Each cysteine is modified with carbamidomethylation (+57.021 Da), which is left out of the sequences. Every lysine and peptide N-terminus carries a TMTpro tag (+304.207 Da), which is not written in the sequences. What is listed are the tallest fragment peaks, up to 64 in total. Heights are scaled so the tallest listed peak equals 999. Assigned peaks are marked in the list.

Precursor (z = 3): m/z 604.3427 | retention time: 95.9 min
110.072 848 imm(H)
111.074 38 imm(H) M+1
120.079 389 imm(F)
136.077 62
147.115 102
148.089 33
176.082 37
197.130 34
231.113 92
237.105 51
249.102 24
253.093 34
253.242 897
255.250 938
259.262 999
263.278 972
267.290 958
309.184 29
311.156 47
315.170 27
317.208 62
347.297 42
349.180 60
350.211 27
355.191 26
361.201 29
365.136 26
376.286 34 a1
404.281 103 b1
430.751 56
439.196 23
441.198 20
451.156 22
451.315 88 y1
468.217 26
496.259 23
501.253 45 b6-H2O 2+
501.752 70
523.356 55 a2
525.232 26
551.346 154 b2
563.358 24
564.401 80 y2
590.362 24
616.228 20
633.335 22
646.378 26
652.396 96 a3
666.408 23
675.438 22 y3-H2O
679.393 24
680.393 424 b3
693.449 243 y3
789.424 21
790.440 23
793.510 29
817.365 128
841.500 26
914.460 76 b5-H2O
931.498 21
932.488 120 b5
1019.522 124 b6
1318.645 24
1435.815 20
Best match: VFEHDSVELK [very high]
Modified residues: only the fixed ones
Precursor error: -3.3 ppm
Matched intensity: 32%
Bonds covered: 8 of 9
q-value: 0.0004
Observed mass: 1810.006 Da
Order not fixed by the main ion series: H4-D5

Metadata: Source organism: Cricetulus griseus. The sample: run type: fraction series; strain: CHO-K1 GS; material: cells; extract: tryptic peptides, high pH reversed-phase fraction; fraction: fraction 3. Proteolysis: trypsin. The instrument was timsTOF Pro.